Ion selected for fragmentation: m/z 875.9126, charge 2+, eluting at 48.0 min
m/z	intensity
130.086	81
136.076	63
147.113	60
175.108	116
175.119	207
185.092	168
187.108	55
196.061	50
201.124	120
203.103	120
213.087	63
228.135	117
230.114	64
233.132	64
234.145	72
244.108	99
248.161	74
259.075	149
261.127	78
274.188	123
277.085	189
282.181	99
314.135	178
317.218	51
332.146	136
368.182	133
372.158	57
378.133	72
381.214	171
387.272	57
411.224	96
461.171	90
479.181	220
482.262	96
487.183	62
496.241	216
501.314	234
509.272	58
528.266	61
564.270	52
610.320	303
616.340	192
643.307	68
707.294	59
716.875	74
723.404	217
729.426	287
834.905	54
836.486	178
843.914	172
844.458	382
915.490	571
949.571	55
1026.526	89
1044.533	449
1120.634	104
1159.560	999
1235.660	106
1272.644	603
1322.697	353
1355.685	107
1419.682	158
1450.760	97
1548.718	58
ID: TTEM(ox)LDEADLDNLVR
Estimated probability: 99%
Other candidates: nothing close
Calculated monoisotopic mass: 1749.8091 Da
Mass error: +0.9 ppm
Bond coverage: 13 of 14
Protein: Translation initiation factor IF-2 (infB, P72689)
Position in protein: 479-493
Organism: Synechocystis sp.
Observed mass: 1749.811 Da
Fragment ions: 1159.560 -> y10; 1272.644 -> y11; 915.490 -> y8; 1044.533 -> y9; 844.458 -> y7; 729.426 -> y6; 501.314 -> y4; 479.181 -> b4; 175.119 -> y1; 616.340 -> y5; 277.085 -> int. EM(ox); 314.135 -> b3-H2O; 843.914 -> p-CH4SO^2; 185.092 -> b2-H2O; 1419.682 -> y12; 259.075 -> int. EM(ox)-H2O; 332.146 -> b3; 274.188 -> y2; 203.103 -> b2; 228.135 -> int. NL; 175.108 -> a2; 1355.685 -> y12-CH4SO; 461.171 -> b4-H2O; 1026.526 -> y9-H2O; 261.127 -> int. M(ox)L; 378.133 -> int. TEM(ox); 233.132 -> int. M(ox)L-CO; 528.266 -> b5-CH4SO; 707.294 -> b6; 1548.718 -> y13; 387.272 -> y3

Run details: The sample was taken from Synechocystis sp. PCC 6803 substr. GT-I. Proteins were cut into peptides with trypsin. Fragmentation was carried out by HCD, with Q Exactive HF as the instrument.